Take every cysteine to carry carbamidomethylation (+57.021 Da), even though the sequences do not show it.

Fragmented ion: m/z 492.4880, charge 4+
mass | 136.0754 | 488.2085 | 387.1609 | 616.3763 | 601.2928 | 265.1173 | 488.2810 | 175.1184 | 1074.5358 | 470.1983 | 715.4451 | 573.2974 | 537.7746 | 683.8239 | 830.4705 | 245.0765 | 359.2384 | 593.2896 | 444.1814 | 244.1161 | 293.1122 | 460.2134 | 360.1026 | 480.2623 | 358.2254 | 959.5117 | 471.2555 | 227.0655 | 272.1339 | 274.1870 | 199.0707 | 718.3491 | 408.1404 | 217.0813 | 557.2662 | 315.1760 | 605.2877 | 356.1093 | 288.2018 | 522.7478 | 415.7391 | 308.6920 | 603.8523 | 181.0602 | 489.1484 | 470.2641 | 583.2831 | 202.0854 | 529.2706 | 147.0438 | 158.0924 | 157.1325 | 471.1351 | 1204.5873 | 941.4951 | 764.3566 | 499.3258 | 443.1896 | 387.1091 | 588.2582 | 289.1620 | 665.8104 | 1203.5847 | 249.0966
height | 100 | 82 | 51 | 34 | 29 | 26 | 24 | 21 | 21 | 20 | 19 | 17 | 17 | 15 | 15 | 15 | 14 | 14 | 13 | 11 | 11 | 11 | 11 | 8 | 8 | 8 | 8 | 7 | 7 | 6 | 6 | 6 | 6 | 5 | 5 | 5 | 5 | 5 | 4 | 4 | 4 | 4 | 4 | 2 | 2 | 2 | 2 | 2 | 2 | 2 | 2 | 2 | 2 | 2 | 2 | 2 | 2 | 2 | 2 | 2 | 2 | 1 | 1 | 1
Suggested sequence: RDDTIYEDEDVKEAIR 0.99
Mods: none
Formula: C82H131N23O33
Theoretical neutral mass: 1965.9280 Da
Share of listed intensity explained: 88%
Bonds covered: 14 of 15
From protein: Cytochrome b-c1 complex subunit 7 (UQCRB, P14927)
Residues: 34-49
Species: Homo sapiens
Order not fixed by the main ion series: R1-D2
Identified fragments: {"imm. Y": 136.08, "b4": 488.21, "b3": 387.16, "y5": 616.38, "b5": 601.29, "int. YE-CO": 265.12, "y4": 488.28, "y1": 175.12, "y9": 1074.54, "b4-H2O": 470.20, "y6": 715.45, "a5": 573.30, "y9^2": 537.77, "y11^2": 683.82, "y7": 830.47, "int. ED": 245.08, "y3": 359.24, "y10-H2O^2": 593.29, "int. YE": 293.11, "a4": 460.21, "int. DED": 360.10, "y8^2": 480.26, "y6^2": 358.23, "y8": 959.51, "y4-NH3": 471.26, "int. ED-H2O": 227.07, "b2": 272.13, "int. DT-H2O": 199.07, "int. YED": 408.14, "int. DT": 217.08, "y2": 288.20, "y7^2": 415.74, "y5^2": 308.69, "int. EDED": 489.15, "b5-H2O": 583.28, "y1-NH3": 158.09, "y10+i": 1204.59, "y8-H2O": 941.50, "b6": 764.36, "y10": 1203.58}

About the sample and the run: Biological source: Homo sapiens. Recorded for this sample: clinical group: rheumatoid arthritis; material: CD14+ monocytes; treatment: tocilizumab; time: 4 months; method: LC-MS/MS Q Exactive. For these spectra the fragmentation method was HCD.